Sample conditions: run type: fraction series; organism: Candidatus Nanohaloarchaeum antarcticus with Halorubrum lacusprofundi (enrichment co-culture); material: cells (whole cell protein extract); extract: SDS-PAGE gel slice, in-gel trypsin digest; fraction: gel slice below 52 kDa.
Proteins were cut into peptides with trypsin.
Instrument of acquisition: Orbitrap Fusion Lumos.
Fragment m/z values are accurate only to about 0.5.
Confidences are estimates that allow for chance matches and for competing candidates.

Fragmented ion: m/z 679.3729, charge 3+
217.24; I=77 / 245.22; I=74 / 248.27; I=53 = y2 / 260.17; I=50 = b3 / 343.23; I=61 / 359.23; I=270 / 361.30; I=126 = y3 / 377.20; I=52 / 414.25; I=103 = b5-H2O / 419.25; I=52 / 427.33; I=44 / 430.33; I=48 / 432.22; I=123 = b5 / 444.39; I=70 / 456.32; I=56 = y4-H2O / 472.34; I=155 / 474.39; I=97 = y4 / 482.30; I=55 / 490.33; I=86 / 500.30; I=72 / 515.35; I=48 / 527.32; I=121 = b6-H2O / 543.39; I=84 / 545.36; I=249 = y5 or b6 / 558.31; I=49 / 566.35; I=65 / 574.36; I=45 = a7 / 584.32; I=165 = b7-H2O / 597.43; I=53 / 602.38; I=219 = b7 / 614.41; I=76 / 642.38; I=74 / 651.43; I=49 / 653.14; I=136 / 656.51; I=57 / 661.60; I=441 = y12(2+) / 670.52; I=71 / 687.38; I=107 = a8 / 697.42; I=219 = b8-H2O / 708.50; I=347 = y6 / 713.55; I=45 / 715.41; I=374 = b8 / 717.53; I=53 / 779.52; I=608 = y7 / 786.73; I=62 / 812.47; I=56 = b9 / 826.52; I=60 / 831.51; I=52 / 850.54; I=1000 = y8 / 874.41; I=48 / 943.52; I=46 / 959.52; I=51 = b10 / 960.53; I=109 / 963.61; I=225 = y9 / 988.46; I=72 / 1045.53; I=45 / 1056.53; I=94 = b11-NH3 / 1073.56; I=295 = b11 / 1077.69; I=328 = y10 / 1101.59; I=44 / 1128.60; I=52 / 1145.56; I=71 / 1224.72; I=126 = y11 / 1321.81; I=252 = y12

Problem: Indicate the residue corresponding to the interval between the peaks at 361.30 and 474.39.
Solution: The gap equals 113.09 and corresponds to leucine or isoleucine (L/I), which has a residue mass of 113.08.

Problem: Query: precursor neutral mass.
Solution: By the relation M = (m/z − 1.00728) × 3, M is 2035.097 Da.

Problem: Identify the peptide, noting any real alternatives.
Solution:
#1 SGDTALGIPFNIAAYALLTK - secure, 99%